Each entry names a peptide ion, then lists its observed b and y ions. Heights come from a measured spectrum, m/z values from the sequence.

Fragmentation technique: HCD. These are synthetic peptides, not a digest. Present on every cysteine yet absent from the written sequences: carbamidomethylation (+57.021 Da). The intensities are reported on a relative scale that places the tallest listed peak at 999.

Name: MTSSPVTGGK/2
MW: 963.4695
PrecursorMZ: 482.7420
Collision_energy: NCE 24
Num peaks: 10
233.0954 390 b2
261.1557 30 y3
279.6659 40 y6++
362.2034 50 y4
407.1595 20 b4
417.2218 40 y9++
558.3246 250 y6
645.3566 150 y7
732.3887 999 y8
833.4363 480 y9

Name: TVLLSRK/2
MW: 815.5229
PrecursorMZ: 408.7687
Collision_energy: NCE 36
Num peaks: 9
147.1128 230 y1
201.1234 430 b2
303.2139 40 y2
308.7107 30 y5++
314.2074 50 b3
390.2459 250 y3
503.3300 470 y4
616.4141 999 y5
715.4825 30 y6

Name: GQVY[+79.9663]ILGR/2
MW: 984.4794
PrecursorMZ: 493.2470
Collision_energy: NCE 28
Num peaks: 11
175.1190 50 y1
186.0873 629 b2
232.1404 310 y2
285.1557 80 b3
345.2245 220 y3
400.7069 300 y6++
458.3085 250 y4
528.1854 50 b4
641.2695 20 b5
701.3382 939 y5
800.4066 999 y6

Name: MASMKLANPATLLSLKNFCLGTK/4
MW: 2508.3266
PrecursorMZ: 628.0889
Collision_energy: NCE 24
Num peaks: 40
147.1128 32 y1
203.0849 301 b2
290.1169 32 b3
305.1819 21 y3
367.1904 21 b7++
424.2119 54 b8++
472.7383 97 b9++
484.2551 21 y8++
508.2568 54 b10++
540.7972 21 y9++
554.9797 365 y15+++
558.7806 43 b11++
578.2966 21 y5
584.3132 118 y10++
592.9941 32 y16+++
615.3227 21 b12++
640.8552 172 y11++
662.3364 21 b6
671.8647 11 b13++
697.0661 107 y19+++
697.3972 204 y12++
725.3651 21 y6
733.3735 64 b7
735.7246 11 b20+++
740.7463 86 y20+++
747.9211 687 y13++
769.7570 999 y21+++
783.4396 97 y14++
793.4360 795 y22+++
831.9660 462 y15++
839.4080 64 y7
847.4164 226 b8
888.9875 43 y16++
924.5060 64 y17++
967.5030 32 y8
981.0480 75 y18++
1045.0956 54 y19++
1110.6158 11 y20++
1167.6190 21 y10
1280.7031 11 y11

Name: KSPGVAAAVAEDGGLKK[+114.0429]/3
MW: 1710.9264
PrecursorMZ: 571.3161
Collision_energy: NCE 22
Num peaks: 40
216.1343 170 b2
261.1557 360 y1
280.1818 30 y4++
306.1792 90 b7++
308.6925 60 y5++
313.1870 40 b3
341.6978 400 b8++
366.2060 180 y6++
389.2507 180 y2
391.2320 519 b9++
426.7505 480 b10++
430.7272 200 y7++
466.2458 460 y8++
469.2769 130 b5
491.2718 480 b11++
502.3347 130 y3
515.7800 180 y9++
540.3140 90 b6
548.7853 330 b12++
551.2986 60 y10++
559.3562 260 y4
577.2960 120 b13++
605.8068 90 b14++
611.3511 240 b7
616.3777 799 y5
622.3357 60 y12++
662.3488 90 b15++
682.3882 959 b8
726.3963 150 b16++
731.4046 999 y6
748.9070 739 y15++
781.4567 899 b9
792.4230 529 y16++
852.4938 450 b10
860.4472 769 y7
931.4843 699 y8
981.5364 100 b11
1030.5527 90 y9
1096.5634 50 b12
1323.6903 60 b15

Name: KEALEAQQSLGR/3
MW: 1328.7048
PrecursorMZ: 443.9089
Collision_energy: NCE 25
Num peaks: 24
175.1190 50 y1
216.6319 20 y4++
232.1404 280 y2
258.1448 50 b2
280.6612 50 y5++
286.1579 70 b5++
321.6765 140 b6++
329.1819 70 b3
344.6905 40 y6++
345.2245 270 y3
380.2090 20 y7++
385.7058 100 b7++
432.2565 999 y4
442.2660 240 b4
449.7351 40 b8++
493.2511 40 b9++
560.3151 859 y5
571.3086 669 b5
642.3457 390 b6
688.3737 90 y6
759.4108 30 y7
770.4043 200 b7
898.4629 30 b8
985.4949 10 b9

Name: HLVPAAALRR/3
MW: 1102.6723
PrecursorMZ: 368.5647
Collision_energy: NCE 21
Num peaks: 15
175.1190 90 y1
224.1394 20 b4++
251.1503 260 b2
258.1743 10 y4++
293.6928 20 y5++
350.2187 60 b3
377.7378 410 y7++
427.2720 999 y8++
465.2876 60 b9++
483.8140 739 y9++
515.3412 20 y4
518.3085 40 b5
589.3456 30 b6
660.3828 20 b7
754.4683 30 y7

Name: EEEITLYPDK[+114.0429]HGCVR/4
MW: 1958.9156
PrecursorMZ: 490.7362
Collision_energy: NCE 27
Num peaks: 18
175.1190 20 y1
259.0925 20 b2
361.5102 150 y8+++
388.1351 20 b3
415.8646 70 y9+++
435.7218 80 y6++
487.2419 30 y11+++
491.2395 80 y4
493.2353 50 y7++
501.2191 10 b4
524.9366 10 y12+++
541.7617 999 y8++
602.2668 40 b5
623.2933 320 y9++
628.2984 40 y5
679.8353 60 y10++
715.3509 20 b6
730.3592 50 y11++

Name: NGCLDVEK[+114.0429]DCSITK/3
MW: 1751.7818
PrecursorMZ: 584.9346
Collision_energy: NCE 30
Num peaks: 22
147.1128 270 y1
172.0717 400 b2
248.1605 549 y2
332.1023 280 b3
361.2445 110 y3
448.2766 240 y4
483.2397 470 y7++
547.7610 250 y8++
560.2133 60 b5
573.2482 40 b9++
597.2952 400 y9++
608.3073 440 y5
654.8087 569 y10++
659.2817 50 b6
711.3506 559 y11++
723.3342 999 y6
791.3660 260 y12++
819.8767 470 y13++
965.4720 390 y7
1094.5146 400 y8
1193.5830 90 y9
1308.6100 110 y10

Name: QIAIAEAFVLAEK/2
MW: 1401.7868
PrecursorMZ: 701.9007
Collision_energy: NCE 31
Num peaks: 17
147.1128 170 y1
242.1499 380 b2
276.1554 100 y2
313.1870 420 b3
347.1925 230 y3
426.2711 60 b4
460.2766 310 y4
497.3082 20 b5
559.3450 120 y5
706.4134 170 y6
777.4505 270 y7
906.4931 370 y8
943.5247 20 b9
977.5302 999 y9
1090.6143 270 y10
1161.6514 699 y11
1274.7355 30 y12

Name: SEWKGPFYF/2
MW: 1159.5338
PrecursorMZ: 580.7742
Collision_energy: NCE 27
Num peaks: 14
166.0863 999 y1
217.0819 539 b2
329.1496 490 y2
403.1612 50 b3
416.7030 30 b7++
472.7369 30 y7++
476.2180 40 y3
531.2562 20 b4
573.2708 40 y4
630.2922 150 y5
758.3872 220 y6
832.3988 779 b7
944.4665 899 y7
995.4622 509 b8

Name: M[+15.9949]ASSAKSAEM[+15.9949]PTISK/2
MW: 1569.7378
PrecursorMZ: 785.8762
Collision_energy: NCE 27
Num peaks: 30
147.1128 210 y1
219.0798 629 b2
234.1448 999 y2
306.1118 250 b3
347.2289 270 y3
393.1439 100 b4
464.1810 240 b5
513.7151 250 b10++
545.3293 839 y5
592.2759 210 b6
612.7654 290 b12++
633.3239 110 y12++
669.3074 130 b13++
676.8400 669 y13++
679.3079 140 b7
692.3647 350 y6
712.3585 70 y14++
712.8234 210 b14++
750.3451 180 b8
821.4073 200 y7
879.3876 350 b9
892.4445 250 y8
979.4765 959 y9
1026.4231 569 b10
1107.5714 490 y10
1178.6085 220 y11
1265.6406 260 y12
1337.6075 350 b13
1352.6726 200 y13
1424.6396 70 b14